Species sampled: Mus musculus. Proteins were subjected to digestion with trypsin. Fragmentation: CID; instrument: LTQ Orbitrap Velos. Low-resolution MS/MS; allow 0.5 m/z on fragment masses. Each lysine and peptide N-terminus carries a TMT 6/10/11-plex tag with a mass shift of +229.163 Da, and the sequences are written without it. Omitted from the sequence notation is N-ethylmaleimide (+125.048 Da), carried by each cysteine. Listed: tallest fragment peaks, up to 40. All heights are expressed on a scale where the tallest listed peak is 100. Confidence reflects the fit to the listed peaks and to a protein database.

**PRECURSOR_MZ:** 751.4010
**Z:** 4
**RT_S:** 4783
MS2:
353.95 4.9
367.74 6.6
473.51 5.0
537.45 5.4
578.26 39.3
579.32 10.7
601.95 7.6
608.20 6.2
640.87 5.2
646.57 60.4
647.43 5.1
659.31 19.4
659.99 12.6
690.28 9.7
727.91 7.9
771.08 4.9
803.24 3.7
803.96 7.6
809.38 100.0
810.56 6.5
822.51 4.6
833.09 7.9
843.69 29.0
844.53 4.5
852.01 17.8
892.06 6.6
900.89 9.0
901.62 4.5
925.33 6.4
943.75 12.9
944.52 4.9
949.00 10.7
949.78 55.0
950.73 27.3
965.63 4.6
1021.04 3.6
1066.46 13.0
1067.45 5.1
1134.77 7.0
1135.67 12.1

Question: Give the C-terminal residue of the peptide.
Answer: R (arginine).

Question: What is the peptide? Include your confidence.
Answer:
  KFPNQEDFKDMIEDAGFQR, 99%

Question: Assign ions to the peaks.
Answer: b2^2 (367.74), b4^2 (473.51), b5^2 (537.45), y5 (578.26), y5 13C (579.32), b6^2 (601.95), b10^3 (646.57), b7^2 (659.31), b11^3 (690.28), b14^3 (809.38), y7 (822.51), y12^2 (843.69), b16^3 (852.01), y13-18^2 (892.06), y13^2 or b17^3 (900.89), b18^3 (943.75), y14^2 (965.63), y9 (1066.46), y9 13C (1067.45)